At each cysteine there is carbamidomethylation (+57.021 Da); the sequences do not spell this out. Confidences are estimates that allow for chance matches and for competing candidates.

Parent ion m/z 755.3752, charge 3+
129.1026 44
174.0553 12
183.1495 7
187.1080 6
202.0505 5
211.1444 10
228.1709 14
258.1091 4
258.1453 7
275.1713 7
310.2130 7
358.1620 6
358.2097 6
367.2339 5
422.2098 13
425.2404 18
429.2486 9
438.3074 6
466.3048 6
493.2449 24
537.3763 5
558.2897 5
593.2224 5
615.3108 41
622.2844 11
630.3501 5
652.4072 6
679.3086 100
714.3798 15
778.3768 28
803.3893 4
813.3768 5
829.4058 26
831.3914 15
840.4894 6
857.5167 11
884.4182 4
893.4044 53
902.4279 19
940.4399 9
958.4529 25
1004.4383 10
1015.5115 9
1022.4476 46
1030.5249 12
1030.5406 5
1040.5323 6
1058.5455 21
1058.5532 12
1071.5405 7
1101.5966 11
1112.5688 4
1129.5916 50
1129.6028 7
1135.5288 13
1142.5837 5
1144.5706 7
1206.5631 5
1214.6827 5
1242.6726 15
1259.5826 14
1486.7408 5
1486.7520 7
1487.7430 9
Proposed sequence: VKPLVDSTW(+31.99)ALEDVGEAM(+15.99)QK, 90%
Monoisotopic mass: 2263.1042 Da | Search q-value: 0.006
Identified fragments:
129.1026 44 y1-H2O
174.0553 12 unknown
183.1495 7 unknown
187.1080 6 unknown
202.0505 5 unknown
211.1444 10 b2-NH3
228.1709 14 b2
258.1091 4 int GEA
258.1453 7 y2-NH3
275.1713 7 y2
310.2130 7 int PLV
358.1620 6 int LED
358.2097 6 y3-CH4SO
367.2339 5 unknown
422.2098 13 y3
425.2404 18 int PLVD
429.2486 9 y4-CH4SO
438.3074 6 b4
466.3048 6 unknown
493.2449 24 y4
537.3763 5 b5
558.2897 5 y5-CH4SO
593.2224 5 unknown
615.3108 41 y6-CH4SO
622.2844 11 y5
630.3501 5 unknown
652.4072 6 b6
679.3086 100 y6
714.3798 15 y7-CH4SO
778.3768 28 y7
803.3893 4 unknown
813.3768 5 unknown
829.4058 26 y8-CH4SO
831.3914 15 unknown
840.4894 6 b8
857.5167 11 unknown
884.4182 4 unknown
893.4044 53 y8
902.4279 19 unknown
940.4399 9 unknown
958.4529 25 y9-CH4SO
1004.4383 10 y9-H2O
1015.5115 9 unknown
1022.4476 46 y9
1030.5249 12 unknown
1030.5406 5 unknown
1040.5323 6 b9-H2O
1058.5455 21 unknown
1058.5532 12 b9
1071.5405 7 unknown
1101.5966 11 a10
1112.5688 4 b10-NH3
1129.5916 50 b10
1129.6028 7 unknown
1135.5288 13 y10
1142.5837 5 unknown
1144.5706 7 unknown
1206.5631 5 y11
1214.6827 5 a11
1242.6726 15 b11
1259.5826 14 unknown
1486.7408 5 b13
1486.7520 7 unknown
1487.7430 9 unknown

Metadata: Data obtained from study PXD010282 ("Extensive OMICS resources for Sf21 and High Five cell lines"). Species listed for the study: Spodoptera frugiperda and Trichoplusia ni. Experimental condition: strain: High Five; material: cells; extract: tryptic peptides, high pH reversed-phase prefractionated; method: MaxQuant Andromeda peak list, HCD FTMS. Proteolytic enzyme: trypsin. Peaks come from MaxQuant's processed lists, in which most multiply charged fragments are given as 1+.